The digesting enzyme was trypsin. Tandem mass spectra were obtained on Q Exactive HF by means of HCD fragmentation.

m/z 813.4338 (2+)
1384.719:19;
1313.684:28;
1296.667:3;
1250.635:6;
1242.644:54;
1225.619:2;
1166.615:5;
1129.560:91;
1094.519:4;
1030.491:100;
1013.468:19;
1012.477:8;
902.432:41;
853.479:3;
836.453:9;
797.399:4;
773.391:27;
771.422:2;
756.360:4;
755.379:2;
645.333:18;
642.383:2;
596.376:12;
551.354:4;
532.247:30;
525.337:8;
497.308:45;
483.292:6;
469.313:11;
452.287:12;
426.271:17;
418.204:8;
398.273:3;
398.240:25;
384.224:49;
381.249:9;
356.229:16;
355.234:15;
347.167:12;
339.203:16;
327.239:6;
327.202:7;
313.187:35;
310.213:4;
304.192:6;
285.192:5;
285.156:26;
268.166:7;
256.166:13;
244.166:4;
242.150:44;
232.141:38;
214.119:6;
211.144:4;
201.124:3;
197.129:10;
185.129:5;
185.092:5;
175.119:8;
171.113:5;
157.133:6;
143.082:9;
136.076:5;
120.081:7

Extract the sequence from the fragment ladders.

Since the precursor at m/z 813.4338 has charge 2+, its neutral mass is 1624.853 Da.

For the y series, read from the C-terminus and start from water plus a proton (19.018):
y1 175.119: +156.101 = R
y2 232.141: +57.022 = G
y3 347.167: +115.026 = D
y4 418.204: +71.037 = A
y5 532.247: +114.043 = N
y6 645.333: +113.086 = L/I
y7 773.391: +128.058 = Q
y8 902.432: +129.041 = E
y9 1030.491: +128.059 = Q
y10 1129.560: +99.069 = V
y11 1242.644: +113.084 = L/I
y12 1313.684: +71.040 = A
y13 1384.719: +71.035 = A
Delta mass, final y ion to intact peptide (MH+): 241.14 = tentatively L/I + Q, order unknown

Reading from the N-terminal end, the b series starts at a proton (1.007):
b2 143.082: +142.075 = possibly A + A
b3 242.150: +99.068 = V
b4 313.187: +71.037 = A
b5 384.224: +71.037 = A
b6 497.308: +113.084 = L/I
b7 596.376: +99.068 = V
b9 853.479: +257.103 = tentatively A + W, or C(+57.02) + P, or E + Q, order unknown

Sequence with mass gaps: [142.075]VAALVQEQLNADGR. L is written for L/I.

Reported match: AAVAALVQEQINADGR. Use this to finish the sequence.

AA accounts for the 142.075 gap (calc. 142.074).
Total: 1624.853 Da calculated, 1624.853 Da from the precursor.

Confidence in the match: very strong
Marked peaks:
m/z 143.082: b2+
m/z 157.133: AL-CO internal
m/z 171.113: AV internal
m/z 175.119: y1+
m/z 185.129: AL internal
m/z 232.141: y2+
m/z 242.150: b3+
m/z 256.166: AAL internal
m/z 285.192: a4+
m/z 313.187: b4+
m/z 347.167: y3+
m/z 355.234: VAAL internal
m/z 356.229: a5+
m/z 384.224: b5+
m/z 418.204: y4+
m/z 469.313: a6+
m/z 497.308: b6+
m/z 532.247: y5+
m/z 596.376: b7+
m/z 645.333: y6+
m/z 755.379: y7-H2O+
m/z 756.360: y7-NH3+
m/z 773.391: y7+
m/z 836.453: b9-NH3+
m/z 853.479: b9+
m/z 902.432: y8+
m/z 1012.477: y9-H2O+
m/z 1013.468: y9-NH3+
m/z 1030.491: y9+
m/z 1129.560: y10+
m/z 1225.619: y11-NH3+
m/z 1242.644: y11+
m/z 1296.667: y12-NH3+
m/z 1313.684: y12+
m/z 1384.719: y13+